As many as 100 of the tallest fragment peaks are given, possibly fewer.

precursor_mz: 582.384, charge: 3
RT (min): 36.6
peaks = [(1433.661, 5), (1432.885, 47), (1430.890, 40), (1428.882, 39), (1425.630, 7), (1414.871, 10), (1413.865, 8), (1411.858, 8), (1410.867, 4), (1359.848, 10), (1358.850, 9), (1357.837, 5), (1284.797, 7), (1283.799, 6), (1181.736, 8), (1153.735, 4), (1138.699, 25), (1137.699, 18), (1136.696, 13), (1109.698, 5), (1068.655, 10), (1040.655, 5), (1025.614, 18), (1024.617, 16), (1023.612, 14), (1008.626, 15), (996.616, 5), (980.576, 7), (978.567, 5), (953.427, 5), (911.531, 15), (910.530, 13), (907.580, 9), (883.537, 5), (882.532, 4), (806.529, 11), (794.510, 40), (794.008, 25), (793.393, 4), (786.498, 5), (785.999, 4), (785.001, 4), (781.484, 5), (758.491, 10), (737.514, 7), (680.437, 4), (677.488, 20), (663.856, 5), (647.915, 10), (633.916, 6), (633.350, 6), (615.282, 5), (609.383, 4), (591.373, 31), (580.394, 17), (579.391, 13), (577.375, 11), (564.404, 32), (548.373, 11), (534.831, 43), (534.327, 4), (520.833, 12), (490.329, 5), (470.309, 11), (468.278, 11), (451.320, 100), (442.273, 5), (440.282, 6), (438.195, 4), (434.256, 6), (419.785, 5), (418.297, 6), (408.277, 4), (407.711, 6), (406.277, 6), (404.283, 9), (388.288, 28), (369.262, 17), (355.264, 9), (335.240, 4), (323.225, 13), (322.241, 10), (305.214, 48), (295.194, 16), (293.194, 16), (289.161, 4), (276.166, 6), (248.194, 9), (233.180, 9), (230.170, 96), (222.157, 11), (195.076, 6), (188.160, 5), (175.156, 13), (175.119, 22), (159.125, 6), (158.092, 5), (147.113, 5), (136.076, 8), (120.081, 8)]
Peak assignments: 451.320 [y1 +K[TMTpro]] | 564.404 [y2 +I] | 677.488 [y3 +L] | 806.529 [y4 +E] | 907.580 [y5 +T] | 1008.626 [y6 +T] | 737.514 [b1 +[TMTpro]-K[TMTpro]] | 369.262 [b1²⁺] | 419.785 [b2²⁺ +T] | 470.309 [b3²⁺ +T] | 1068.655 [b4 +E] | 534.831 [b4²⁺] | 1181.736 [b5 +L] | 591.373 [b5²⁺] | 647.915 [b6²⁺ +I] | 1040.655 [a4] | 1153.735 [a5] | 305.214 [cleaved tag]
Assignment: [TMTpro]-K[TMTpro]TTELIK[TMTpro]
Confidence in the match: 0.95
Not ruled out: [TMTpro]-K[TMTpro]TTEILK[TMTpro] 0.05
The I/L forms fit the peaks equally well.
PTMs: a TMTpro tag on the N-terminus, a TMTpro tag on K1 and a TMTpro tag on K7; Elemental formula: C61[13C]21H144N12[15N]6O21; Calculated monoisotopic mass: 1744.1280 Da; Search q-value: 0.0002; Precursor neutral mass: 1744.130 Da

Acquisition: The sample comes from Rattus norvegicus. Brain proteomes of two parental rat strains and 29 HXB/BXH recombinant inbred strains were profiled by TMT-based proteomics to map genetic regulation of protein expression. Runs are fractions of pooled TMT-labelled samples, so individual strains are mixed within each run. The proteins were cleaved with trypsin. How were the spectra acquired? On Orbitrap Fusion, using HCD.